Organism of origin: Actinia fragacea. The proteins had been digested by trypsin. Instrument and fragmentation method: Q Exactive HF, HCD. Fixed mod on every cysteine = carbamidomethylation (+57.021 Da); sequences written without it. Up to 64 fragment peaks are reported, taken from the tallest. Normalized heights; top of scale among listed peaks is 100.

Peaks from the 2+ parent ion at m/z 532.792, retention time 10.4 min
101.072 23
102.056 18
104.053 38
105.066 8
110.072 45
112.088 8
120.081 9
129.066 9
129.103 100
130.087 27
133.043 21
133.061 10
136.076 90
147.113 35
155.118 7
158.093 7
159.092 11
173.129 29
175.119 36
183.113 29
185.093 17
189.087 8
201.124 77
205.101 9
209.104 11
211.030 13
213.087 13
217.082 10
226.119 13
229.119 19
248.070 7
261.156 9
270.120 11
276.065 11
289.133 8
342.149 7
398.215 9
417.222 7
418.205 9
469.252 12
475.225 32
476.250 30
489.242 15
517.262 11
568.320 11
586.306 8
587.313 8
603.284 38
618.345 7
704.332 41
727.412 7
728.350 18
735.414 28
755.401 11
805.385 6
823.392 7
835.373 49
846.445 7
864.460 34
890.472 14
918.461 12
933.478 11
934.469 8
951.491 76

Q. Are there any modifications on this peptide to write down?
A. No, none.

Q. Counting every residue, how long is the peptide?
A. Its length is 9 residues.

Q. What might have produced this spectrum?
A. LSETRPAYK
Posterior probability: 99%

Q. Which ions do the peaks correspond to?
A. y1 (147.11) | y6 (735.41) | y7 (864.46) | y8 (951.49) | y8++ (476.25) | b2 (201.12) | b5 (587.31) | b7 (755.40) | y1-H2O (129.10) | y1-NH3 (130.09) | y7-H2O (846.45) | y8-H2O (933.48) | y8-NH3 (934.47) | b2-H2O (183.11) | a2 (173.13) | a7 (727.41) | Imm-E (102.06) | Imm-R-NH3 (112.09) | Imm-Y (136.08)